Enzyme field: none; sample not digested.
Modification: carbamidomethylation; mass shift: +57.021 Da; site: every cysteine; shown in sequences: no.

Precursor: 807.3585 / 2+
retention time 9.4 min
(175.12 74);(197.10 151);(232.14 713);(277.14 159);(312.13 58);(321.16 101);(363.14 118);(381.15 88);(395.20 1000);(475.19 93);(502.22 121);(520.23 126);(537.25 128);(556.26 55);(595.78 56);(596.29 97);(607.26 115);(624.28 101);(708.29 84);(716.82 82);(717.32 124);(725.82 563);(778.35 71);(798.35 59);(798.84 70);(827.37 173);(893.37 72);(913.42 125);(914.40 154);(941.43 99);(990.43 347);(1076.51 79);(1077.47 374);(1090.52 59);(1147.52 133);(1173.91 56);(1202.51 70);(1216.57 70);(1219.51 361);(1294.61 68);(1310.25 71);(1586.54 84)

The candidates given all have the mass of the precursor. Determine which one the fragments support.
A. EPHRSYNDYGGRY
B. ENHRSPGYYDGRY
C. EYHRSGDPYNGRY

ENHRSPGYYDGRY (B). How many b and y ions match? 3 for A, 11 for B and 3 for C.

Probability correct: 0.99
Matched peaks:
395.20 → y3 +GRY
893.37 → y7
990.43 → y8 +P
1077.47 → y9 +S
381.15 → b3 +ENH
537.25 → b4 +R
624.28 → b5 +S
778.35 → b7 +PG
941.43 → b8 +Y
1219.51 → b10 +YD
716.82 → b12^2 +GR
321.16 → y2-NH3
363.14 → b3-H2O
520.23 → b4-NH3
607.26 → b5-NH3
1202.51 → b10-NH3
708.29 → b12-NH3^2
596.29 → a5
913.42 → a8
798.35 → precursor-H2O^2
798.84 → precursor-NH3^2
717.32 → b12^2+i